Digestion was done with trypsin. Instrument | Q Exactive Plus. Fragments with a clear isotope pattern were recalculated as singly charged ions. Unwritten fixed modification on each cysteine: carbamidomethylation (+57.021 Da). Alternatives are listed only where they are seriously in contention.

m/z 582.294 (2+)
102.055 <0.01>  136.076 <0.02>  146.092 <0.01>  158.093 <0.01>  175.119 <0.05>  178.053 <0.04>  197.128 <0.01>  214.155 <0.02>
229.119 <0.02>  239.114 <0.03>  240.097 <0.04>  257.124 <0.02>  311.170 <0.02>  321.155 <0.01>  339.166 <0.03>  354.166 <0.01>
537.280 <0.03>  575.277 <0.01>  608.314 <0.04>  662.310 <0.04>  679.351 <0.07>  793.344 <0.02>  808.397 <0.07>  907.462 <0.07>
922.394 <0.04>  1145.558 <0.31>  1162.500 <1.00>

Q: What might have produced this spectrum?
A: QQVEAAFQSR, secure, 99%

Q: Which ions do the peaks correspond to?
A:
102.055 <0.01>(immonium E)  136.076 <0.02>(unknown)  146.092 <0.01>(unknown)  158.093 <0.01>(y1-NH3)  175.119 <0.05>(y1)  178.053 <0.04>(unknown)  197.128 <0.01>(unknown)  214.155 <0.02>(unknown)
229.119 <0.02>(unknown)  239.114 <0.03>(b2-H2O)  240.097 <0.04>(b2-NH3)  257.124 <0.02>(b2)  311.170 <0.02>(unknown)  321.155 <0.01>(unknown)  339.166 <0.03>(b3-NH3)  354.166 <0.01>(unknown)
537.280 <0.03>(y4)  575.277 <0.01>(unknown)  608.314 <0.04>(y5)  662.310 <0.04>(unknown)  679.351 <0.07>(y6)  793.344 <0.02>(unknown)  808.397 <0.07>(y7)  907.462 <0.07>(y8)
922.394 <0.04>(unknown)  1145.558 <0.31>(unknown)  1162.500 <1.00>(unknown)

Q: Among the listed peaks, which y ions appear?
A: y1, y4, y5, y6, y7 and y8.

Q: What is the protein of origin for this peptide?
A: Transcription factor TFIIIB component B'' homolog (BDP1, A6H8Y1), residues 2438 to 2447.

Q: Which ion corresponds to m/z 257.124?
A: Peak at m/z 257.124, assigned b2: the first 2 residues (QQ), charge 1+.

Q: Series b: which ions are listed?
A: b2.